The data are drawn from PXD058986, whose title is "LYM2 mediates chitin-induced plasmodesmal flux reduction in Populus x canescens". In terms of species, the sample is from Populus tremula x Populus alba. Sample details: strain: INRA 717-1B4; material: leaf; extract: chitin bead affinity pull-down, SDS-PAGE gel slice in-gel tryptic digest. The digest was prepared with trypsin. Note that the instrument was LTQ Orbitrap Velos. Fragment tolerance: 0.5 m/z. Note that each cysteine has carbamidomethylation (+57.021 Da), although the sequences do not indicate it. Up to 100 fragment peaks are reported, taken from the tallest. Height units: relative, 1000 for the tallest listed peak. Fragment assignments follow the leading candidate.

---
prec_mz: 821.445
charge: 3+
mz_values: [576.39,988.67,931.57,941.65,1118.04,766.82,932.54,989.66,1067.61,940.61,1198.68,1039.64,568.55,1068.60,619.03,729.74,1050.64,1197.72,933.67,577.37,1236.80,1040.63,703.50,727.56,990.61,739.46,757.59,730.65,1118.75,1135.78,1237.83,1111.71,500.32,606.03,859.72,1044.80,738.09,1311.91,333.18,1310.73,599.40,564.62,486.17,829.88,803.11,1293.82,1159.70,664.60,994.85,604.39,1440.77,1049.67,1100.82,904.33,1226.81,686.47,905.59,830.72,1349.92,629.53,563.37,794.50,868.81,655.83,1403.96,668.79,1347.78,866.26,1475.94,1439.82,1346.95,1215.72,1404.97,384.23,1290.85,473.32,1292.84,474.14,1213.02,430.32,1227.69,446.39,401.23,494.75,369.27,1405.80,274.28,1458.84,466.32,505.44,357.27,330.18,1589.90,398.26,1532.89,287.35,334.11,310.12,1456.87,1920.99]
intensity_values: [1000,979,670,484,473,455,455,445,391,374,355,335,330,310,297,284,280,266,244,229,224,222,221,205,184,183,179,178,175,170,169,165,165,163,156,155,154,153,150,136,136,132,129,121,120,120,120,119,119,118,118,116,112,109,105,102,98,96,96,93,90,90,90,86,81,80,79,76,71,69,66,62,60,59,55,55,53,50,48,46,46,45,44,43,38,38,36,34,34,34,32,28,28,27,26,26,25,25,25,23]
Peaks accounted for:
988.67 → y10
931.57 → y9
941.65 → b19-H2O++
1118.04 → y22++
766.82 → b15++
932.54 → y9 M+1
989.66 → y10 M+1
568.55 → y11++
619.03 → y12++
1236.80 → y12
727.56 → b7
757.59 → b15-H2O++
1118.75 → y11-NH3
1135.78 → y11
1237.83 → y12 M+1
859.72 → y17-H2O++
1044.80 → b21++
738.09 → b14++
599.40 → b6
564.62 → b11++
486.17 → b5
664.60 → b13++
1226.81 → b12
563.37 → y5
868.81 → y17++
668.79 → y13++
1227.69 → b12 M+1
369.27 → b4-H2O
466.32 → y9++
357.27 → y3-H2O
330.18 → b3
1456.87 → b14-H2O
Sequence: VETGVIKPGM[Oxidation]VVTFGPTGLSTEVK [low]; alternatively VETGVLKPGM[Oxidation]VVTFGPTGLSTEVK [low]
The sequence fits with Ile and with Leu.
Measured neutral mass: 2461.313 Da